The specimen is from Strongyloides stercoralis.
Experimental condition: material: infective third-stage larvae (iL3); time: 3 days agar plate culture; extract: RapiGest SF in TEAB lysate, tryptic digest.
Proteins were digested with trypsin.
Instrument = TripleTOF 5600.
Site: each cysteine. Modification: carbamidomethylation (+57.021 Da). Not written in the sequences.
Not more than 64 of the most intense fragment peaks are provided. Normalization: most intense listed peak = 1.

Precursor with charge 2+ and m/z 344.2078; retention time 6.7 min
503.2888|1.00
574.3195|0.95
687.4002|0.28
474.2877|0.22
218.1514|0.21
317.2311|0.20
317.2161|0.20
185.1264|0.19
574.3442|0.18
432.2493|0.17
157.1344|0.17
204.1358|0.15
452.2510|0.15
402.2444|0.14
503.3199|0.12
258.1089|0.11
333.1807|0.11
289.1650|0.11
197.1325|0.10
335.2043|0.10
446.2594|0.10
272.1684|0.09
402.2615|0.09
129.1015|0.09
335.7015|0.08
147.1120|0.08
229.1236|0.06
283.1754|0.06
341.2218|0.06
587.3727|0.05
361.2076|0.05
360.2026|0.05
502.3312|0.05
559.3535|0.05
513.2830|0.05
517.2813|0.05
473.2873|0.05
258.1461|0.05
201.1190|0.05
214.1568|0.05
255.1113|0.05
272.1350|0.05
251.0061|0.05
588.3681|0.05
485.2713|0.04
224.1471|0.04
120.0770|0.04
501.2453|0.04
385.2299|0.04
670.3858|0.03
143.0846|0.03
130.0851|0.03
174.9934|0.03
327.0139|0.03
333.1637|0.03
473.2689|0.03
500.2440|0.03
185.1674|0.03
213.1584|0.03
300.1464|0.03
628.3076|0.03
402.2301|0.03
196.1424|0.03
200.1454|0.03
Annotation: 147.1120: y1; 204.1358: y2; 317.2161: y3; 432.2493: y4; 503.2888: y5; 574.3195: y6; 185.1264: b2; 129.1015: y1-H2O; 130.0851: y1-NH3; 485.2713: y5-H2O; 157.1344: a2; 335.2043: p-H2O²⁺; 687.4002: p; 258.1089: int. AAD
Candidates:
  LAADIGK (very high)
Mods: none
Chemical formula: C30H54N8O10
Explained intensity: 51%
Cleavages seen: 6 of 6